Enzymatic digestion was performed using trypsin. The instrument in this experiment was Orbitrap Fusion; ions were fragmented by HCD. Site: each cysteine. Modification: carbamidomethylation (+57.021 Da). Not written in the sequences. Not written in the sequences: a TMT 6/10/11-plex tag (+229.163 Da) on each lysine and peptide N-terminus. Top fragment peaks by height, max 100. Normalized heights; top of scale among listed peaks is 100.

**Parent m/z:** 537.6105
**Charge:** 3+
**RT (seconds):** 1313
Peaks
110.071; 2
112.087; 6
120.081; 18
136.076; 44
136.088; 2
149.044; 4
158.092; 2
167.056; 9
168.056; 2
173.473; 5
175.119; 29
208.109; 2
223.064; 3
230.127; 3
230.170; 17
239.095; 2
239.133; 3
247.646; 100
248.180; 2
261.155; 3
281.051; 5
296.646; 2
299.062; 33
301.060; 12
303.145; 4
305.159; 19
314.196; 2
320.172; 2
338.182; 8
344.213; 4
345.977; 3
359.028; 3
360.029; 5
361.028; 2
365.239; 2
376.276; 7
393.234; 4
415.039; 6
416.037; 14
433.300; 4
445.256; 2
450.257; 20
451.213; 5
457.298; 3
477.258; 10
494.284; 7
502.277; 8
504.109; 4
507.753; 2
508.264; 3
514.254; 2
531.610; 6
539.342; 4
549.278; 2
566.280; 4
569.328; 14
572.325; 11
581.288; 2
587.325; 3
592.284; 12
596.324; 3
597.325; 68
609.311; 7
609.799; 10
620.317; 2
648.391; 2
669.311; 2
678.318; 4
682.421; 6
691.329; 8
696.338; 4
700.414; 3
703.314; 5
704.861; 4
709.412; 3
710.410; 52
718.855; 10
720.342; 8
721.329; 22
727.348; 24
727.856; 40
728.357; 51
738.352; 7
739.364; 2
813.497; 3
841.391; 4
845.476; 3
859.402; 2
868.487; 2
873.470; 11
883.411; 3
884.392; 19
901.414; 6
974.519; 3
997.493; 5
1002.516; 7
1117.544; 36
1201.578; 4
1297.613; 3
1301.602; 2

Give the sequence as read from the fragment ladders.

Precursor at m/z 537.6105 and 3+, hence neutral mass 1609.810 Da.

With water plus a proton (19.018) as the starting point, the y ladder from the C-terminus reads:
y1 175.119: +156.101 = R
y3 494.284: +319.165 = maybe R + Y; order not shown
y4 609.311: +115.027 = D
y5 738.352: +129.041 = E
y6 901.414: +163.062 = Y
From: last y ion; to: whole peptide (MH+); difference: 709.40 = an unresolved gap

b ladder, read from the N-terminal end, beginning with a proton (1.007):
b1 393.234: +392.227 = Y with the terminal +229.16
b2 450.257: +57.023 = G
b3 597.325: +147.068 = F
b4 710.410: +113.085 = L/I
b5 873.470: +163.060 = Y
b6 1002.516: +129.046 = E
b7 1117.544: +115.028 = D
From: last b ion; to: whole peptide (MH+ - H2O); difference: 475.26 = an unresolved gap

That gives YGFLYED[gap 319.165]R; these steps do not settle the rest. Leu and Ile weigh the same, so both are written L.

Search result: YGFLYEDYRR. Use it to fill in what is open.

319.165: YR, 319.164 by calculation
Total: 1609.809 Da calculated, 1609.810 Da from the precursor.

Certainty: high, 99%
What each peak is:
mz,ion
247.646,y3^2+
597.325,b3
710.410,b4
136.076,immonium Y
1117.544,b7
175.119,y1
721.329,y5-17
450.257,b2
305.159,y4^2+
884.392,y6-17
120.081,immonium F
230.170,intact tag
569.328,a3
592.284,y4-17
873.470,b5
609.799,y9^2+
718.855,b9^2+
477.258,y3-17
720.342,y5-18
738.352,y5
494.284,y3
609.311,y4
1002.516,b6
901.414,y6
112.087,immonium R-17
531.610,p-18^3+
451.213,y6^2+
393.234,b1
239.133,y3-17^2+
883.411,y6-18
845.476,a5
974.519,a6
507.753,y7^2+
581.288,y8^2+
320.172,int(YR)
296.646,y4-17^2+
314.196,y2-17
365.239,a1
158.092,y1-17